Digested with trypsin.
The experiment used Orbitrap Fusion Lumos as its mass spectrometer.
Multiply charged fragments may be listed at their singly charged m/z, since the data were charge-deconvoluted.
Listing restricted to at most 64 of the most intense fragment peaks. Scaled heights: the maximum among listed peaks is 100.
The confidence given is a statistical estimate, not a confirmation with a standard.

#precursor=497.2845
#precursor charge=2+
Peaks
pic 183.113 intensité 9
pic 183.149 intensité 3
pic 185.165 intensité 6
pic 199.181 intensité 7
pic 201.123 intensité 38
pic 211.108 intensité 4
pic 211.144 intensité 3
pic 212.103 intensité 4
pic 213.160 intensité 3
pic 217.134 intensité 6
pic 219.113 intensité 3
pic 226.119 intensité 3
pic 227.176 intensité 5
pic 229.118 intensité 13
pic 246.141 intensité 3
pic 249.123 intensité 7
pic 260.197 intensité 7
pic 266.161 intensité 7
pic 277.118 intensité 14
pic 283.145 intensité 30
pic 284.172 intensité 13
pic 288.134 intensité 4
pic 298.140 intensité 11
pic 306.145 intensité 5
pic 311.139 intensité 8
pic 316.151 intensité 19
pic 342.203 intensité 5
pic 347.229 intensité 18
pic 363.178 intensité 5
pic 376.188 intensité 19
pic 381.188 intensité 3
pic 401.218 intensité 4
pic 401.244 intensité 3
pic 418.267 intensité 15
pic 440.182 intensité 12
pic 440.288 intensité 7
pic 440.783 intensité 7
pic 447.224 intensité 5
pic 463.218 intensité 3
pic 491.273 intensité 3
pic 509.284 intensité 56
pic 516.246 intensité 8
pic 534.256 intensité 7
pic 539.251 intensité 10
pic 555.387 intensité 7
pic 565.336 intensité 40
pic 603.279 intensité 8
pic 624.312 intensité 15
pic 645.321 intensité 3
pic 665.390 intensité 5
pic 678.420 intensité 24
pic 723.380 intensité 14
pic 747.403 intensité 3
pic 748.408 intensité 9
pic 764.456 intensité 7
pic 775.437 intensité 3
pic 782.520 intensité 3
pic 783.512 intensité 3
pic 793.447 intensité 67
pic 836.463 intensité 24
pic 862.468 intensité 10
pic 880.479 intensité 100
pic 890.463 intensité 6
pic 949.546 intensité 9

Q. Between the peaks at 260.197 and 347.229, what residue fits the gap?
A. The step is 87.032; serine (S) has residue mass 87.032 and matches it.

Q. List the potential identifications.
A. LSDIFASIK (99%)

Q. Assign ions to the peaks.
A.
mz,ion
260.197,y2
347.229,y3
418.267,y4
565.336,y5
678.420,y6
793.447,y7
880.479,y8
201.123,b2
316.151,b3
401.244,y4-NH3
775.437,y7-H2O
862.468,y8-H2O
183.113,b2-H2O
298.140,b3-H2O
219.113,int FA
229.118,int DI
288.134,int FAS-H2O
306.145,int FAS
376.188,int DIF
447.224,int DIFA
463.218,int SDIF

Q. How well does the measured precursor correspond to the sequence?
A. Theory gives m/z 497.2844; the error is then +0.2 ppm.

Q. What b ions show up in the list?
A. b2 and b3.